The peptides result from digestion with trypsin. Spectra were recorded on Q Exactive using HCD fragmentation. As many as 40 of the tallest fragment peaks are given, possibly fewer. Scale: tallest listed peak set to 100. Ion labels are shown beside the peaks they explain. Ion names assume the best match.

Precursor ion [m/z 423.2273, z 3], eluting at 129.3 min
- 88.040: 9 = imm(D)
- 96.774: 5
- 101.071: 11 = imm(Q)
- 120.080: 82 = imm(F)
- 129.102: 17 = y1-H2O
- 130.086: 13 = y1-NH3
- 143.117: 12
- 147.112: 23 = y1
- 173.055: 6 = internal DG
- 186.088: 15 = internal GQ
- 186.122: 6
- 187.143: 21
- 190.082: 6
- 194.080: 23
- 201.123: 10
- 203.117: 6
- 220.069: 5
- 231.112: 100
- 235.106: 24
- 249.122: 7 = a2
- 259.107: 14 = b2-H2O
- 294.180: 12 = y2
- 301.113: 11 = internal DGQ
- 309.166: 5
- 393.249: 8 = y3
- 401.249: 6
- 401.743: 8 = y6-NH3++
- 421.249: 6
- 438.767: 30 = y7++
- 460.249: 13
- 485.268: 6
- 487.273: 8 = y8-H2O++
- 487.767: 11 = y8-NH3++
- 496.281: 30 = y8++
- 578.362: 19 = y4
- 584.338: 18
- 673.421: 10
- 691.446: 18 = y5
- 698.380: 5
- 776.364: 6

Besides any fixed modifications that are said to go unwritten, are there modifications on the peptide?
Yes. To be listed: carbamidomethylation on K7.

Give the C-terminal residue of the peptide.
The residue is lysine (K).

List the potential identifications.
EFDGQIK(+57.02)VFK
Confidence in the match: highly likely